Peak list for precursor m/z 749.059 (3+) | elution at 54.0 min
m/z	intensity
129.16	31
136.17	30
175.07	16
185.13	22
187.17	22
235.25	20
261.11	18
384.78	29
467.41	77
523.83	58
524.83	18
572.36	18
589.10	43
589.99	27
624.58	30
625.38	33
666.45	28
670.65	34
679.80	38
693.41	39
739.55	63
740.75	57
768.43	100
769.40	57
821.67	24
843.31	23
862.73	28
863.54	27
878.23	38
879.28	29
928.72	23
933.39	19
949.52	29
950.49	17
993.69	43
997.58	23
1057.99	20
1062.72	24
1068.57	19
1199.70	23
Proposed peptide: FRESIYHIMATQPGASALPR, 90%
Modified residues: none
Formula: C100H157N29O28S
Calculated mass: 2244.1474 Da
Explained intensity: 50%
Bonds covered: 7 of 19
Precursor neutral mass: 2244.155 Da
Identified fragments: 768.43 y8; 467.41 b7 2+; 739.55 b12 2+; 523.83 b8 2+; 769.40 y8 13C; 589.10 b9 2+; 136.17 imm(Y); 624.58 b10 2+; 384.78 y8 2+; 666.45 b11-H2O 2+; 843.31 b15-H2O 2+ or b15-NH3 2+; 1199.70 y12; 997.58 y10; 1068.57 y11; 933.39 b7; 261.11 b4 2+; 175.07 y1

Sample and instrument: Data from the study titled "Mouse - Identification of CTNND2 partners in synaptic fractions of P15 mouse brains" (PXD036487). Sample from Mus musculus. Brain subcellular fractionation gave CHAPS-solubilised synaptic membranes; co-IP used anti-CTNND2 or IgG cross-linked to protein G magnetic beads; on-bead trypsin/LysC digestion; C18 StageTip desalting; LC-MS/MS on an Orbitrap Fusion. Protease for the digest: trypsin. Fragmentation by HCD; spectra measured on Orbitrap Fusion. The fragment scans are low resolution (about ±0.5 m/z).